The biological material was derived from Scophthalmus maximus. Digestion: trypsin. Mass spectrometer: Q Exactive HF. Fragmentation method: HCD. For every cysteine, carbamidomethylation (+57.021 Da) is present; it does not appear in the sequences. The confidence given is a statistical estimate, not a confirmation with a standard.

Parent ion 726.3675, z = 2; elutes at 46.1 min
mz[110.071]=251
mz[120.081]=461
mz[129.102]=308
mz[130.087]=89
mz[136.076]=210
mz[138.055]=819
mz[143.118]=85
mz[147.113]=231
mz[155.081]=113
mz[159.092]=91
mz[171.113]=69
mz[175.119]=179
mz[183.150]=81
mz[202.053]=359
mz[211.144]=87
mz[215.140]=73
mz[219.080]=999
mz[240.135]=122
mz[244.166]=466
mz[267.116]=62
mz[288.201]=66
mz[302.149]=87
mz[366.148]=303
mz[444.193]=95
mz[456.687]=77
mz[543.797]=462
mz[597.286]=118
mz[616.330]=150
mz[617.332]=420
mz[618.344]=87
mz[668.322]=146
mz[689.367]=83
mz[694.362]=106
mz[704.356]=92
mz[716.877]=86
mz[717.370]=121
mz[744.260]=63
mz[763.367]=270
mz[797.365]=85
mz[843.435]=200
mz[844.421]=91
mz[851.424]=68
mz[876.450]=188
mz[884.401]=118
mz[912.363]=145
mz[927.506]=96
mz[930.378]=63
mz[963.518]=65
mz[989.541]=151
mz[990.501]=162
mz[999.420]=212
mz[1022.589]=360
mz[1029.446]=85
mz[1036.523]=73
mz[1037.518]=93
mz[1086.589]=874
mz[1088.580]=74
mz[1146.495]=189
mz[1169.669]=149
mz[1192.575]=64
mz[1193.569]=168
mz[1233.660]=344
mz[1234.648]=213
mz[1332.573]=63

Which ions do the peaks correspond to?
{"147.113": "y1", "244.166": "y2", "616.330": "y6", "763.367": "y7", "876.450": "y8", "989.541": "y9", "1086.589": "y10", "543.797": "y10^2", "1233.660": "y11", "617.332": "y11^2", "219.080": "b2", "366.148": "b3", "689.367": "b6", "129.102": "y1-H2O", "130.087": "y1-NH3", "1022.589": "y10-CH4SO", "155.081": "b2-CH4SO", "302.149": "b3-CH4SO", "183.150": "internal-PL-CO", "211.144": "internal-PL", "120.081": "immonium F"}

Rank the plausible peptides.
AM(+15.99)FPLIM(+15.99)GSEVPK
Probability correct: 0.99
Next best: none

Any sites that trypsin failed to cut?
No.